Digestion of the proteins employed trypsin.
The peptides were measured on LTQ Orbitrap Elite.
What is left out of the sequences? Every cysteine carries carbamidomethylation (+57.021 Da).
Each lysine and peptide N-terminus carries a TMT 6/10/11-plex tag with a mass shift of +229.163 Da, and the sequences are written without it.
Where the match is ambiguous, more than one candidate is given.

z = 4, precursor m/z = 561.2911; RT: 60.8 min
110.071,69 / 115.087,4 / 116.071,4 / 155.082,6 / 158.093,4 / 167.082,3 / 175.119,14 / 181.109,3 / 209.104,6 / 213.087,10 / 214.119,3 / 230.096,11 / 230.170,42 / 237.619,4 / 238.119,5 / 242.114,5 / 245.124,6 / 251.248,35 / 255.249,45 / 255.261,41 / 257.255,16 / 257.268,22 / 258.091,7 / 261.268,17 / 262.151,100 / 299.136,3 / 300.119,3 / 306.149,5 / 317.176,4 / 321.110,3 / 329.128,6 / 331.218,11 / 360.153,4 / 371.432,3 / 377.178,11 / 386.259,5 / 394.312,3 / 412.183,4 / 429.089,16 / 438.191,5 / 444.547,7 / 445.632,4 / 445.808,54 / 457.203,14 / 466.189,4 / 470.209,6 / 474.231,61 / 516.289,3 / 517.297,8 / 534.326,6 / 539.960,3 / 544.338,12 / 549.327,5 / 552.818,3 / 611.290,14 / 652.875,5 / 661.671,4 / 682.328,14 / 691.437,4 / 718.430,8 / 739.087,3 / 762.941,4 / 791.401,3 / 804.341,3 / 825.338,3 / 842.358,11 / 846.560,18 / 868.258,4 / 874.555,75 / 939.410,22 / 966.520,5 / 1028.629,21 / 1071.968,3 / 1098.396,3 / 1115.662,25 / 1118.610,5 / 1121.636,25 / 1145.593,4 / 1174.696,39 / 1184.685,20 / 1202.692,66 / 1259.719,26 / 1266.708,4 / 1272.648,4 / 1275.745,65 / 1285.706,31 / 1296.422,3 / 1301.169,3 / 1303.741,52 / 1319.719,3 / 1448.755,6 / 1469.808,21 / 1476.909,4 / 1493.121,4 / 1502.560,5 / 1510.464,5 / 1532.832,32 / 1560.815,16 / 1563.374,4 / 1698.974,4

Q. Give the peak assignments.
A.
mz,ion
110.071,Imm-H
155.082,internal PG
158.093,y1-17
175.119,y1
181.109,internal AH-28
209.104,internal AH
213.087,internal PN[Deamidated]
230.096,internal PC-28
230.170,tag ion
237.619,y4(2+)
242.114,internal PGS
245.124,y2-17
258.091,internal PC
262.151,y2
300.119,internal PN[Deamidated]S
306.149,y5(2+)
329.128,internal PCA
331.218,b1
360.153,y3-17
377.178,y3
457.203,y4-17
466.189,internal PCAH
470.209,y8(2+)
474.231,y4
517.297,b2
549.327,b6-18(2+)
611.290,y5
682.328,y6
825.338,y7-17
842.358,y7
846.560,a3
874.555,b3
939.410,y8
1028.629,b5
1115.662,b6
1174.696,a7
1184.685,b7-18
1202.692,b7
1275.745,a8
1303.741,b8
1532.832,a10
1560.815,b10

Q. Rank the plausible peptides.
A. TWKPGSSTPCAHPN[Deamidated]SR
How sure: high, 99%

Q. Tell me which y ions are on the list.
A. y1, y2, y3, y4, y5, y6, y7 and y8.

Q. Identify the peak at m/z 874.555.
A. m/z 874.555 represents b3, namely the first 3 residues (TWK), charge 1+.